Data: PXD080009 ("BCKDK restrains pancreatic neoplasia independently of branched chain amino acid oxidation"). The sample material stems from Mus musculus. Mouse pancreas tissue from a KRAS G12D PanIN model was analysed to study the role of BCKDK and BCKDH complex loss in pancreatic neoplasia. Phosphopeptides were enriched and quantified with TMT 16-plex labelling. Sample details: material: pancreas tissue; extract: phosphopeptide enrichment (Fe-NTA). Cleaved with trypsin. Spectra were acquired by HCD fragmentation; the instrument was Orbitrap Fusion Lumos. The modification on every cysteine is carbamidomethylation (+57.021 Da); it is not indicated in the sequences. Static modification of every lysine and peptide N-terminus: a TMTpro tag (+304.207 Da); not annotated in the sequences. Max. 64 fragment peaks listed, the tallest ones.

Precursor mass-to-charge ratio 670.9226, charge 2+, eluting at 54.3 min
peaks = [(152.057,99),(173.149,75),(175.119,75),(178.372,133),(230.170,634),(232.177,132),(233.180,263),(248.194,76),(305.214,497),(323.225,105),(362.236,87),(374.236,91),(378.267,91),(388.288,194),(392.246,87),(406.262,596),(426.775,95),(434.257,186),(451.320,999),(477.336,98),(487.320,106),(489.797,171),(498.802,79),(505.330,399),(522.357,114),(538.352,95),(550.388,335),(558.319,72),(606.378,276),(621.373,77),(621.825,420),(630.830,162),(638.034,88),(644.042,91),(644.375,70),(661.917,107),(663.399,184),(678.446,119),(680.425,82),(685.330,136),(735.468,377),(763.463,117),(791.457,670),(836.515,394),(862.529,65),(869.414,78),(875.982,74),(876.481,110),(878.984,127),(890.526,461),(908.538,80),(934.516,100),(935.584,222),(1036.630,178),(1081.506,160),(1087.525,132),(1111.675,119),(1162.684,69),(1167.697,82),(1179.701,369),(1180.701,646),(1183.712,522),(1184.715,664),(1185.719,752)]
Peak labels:
451.32: y1
550.39: y2
678.45: y3
735.47: y4
836.52: y5
935.58: y6
406.26: b1
505.33: b2
606.38: b3
663.40: b4
791.46: b5
890.53: b6
487.32: b2-H2O
378.27: a1
477.34: a2
763.46: a5
862.53: a6
661.92: prec-H2O 2+
305.21: tag ion
Plausible peptides:
  TVTGQVK, probability 0.99
PTMs: only the fixed ones
Theoretical neutral mass: 1339.8320 Da
Precursor mass error: -1.0 ppm
Protein: Inactive pancreatic lipase-related protein 1 (Pnliprp1, Q5BKQ4)
Protein positions: 368-374
Taxon: Mus musculus
Stretches of unproven order: none